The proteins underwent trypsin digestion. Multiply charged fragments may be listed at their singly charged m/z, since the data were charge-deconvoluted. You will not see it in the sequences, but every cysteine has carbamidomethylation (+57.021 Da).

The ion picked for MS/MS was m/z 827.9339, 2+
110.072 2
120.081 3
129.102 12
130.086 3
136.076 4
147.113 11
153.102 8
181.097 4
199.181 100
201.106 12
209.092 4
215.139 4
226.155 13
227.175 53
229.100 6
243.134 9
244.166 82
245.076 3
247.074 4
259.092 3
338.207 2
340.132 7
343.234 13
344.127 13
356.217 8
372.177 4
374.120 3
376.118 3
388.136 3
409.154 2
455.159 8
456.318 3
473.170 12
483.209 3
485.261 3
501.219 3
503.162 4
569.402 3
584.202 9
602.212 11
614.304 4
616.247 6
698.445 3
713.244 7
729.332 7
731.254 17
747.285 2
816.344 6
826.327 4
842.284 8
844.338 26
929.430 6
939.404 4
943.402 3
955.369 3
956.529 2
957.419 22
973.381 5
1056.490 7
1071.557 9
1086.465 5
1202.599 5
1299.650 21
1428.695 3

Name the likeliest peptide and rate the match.
IIEPMDEEELLVPK
Reliability: very high
Also possible: n/a

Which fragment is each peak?
129.102 is y1-H2O, 130.086 is y1-NH3, 147.113 is y1, 199.181 is a2, 201.106 is PM-CO internal, 215.139 is IE-CO internal, 226.155 is y2-H2O, 227.175 is b2, 229.100 is PM internal, 243.134 is IE internal, 244.166 is y2, 245.076 is DE internal, 247.074 is MD internal, 259.092 is EE internal, 338.207 is b3-H2O, 343.234 is y3, 344.127 is PMD internal, 356.217 is b3, 372.177 is EEL internal, 374.120 is DEE internal, 376.118 is MDE internal, 388.136 is EEE internal, 456.318 is y4, 473.170 is EPMD internal, 485.261 is EELL internal, 501.219 is EEEL internal, 503.162 is DEEE internal, 569.402 is y5, 602.212 is PMDEE internal, 698.445 is y6, 731.254 is PMDEEE internal, 929.430 is a8, 939.404 is b8-H2O, 956.529 is y8, 957.419 is b8, 1071.557 is y9, 1086.465 is b9, 1202.599 is y10, 1299.650 is y11, 1428.695 is y12